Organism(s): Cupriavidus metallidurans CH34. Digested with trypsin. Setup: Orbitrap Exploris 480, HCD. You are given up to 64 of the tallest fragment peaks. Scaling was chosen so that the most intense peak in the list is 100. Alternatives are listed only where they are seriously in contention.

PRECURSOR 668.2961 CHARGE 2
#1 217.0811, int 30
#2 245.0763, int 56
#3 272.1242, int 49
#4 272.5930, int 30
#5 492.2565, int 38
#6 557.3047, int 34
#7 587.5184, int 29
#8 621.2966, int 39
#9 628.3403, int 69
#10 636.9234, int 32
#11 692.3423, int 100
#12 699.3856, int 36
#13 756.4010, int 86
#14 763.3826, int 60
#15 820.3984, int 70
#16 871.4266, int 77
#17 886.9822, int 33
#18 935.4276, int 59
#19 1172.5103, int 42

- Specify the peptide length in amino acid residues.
  13 residues.

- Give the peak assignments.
  692.3423: y6, 756.4010: y8-CH4SO, 871.4266: y9-CH4SO, 820.3984: y8, 628.3403: y6-CH4SO, 763.3826: y7, 935.4276: y9, 245.0763: int(DE), 272.1242: b3, 1172.5103: y12-CH4SO, 621.2966: y5, 492.2565: y4, 557.3047: y5-CH4SO, 217.0811: int(DE-CO)

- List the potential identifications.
    VGDEDGAAEAM[Oxidation]VR	firm, 99%

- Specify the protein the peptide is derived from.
  Transcriptional regulator (GntR-family) (Rmet_6647, D3DY77), residues 186 to 198.

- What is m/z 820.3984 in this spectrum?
  Ion: y8. m/z: 820.3984. Corresponds to the last 8 residues (GAAEAMVR), charge 1+.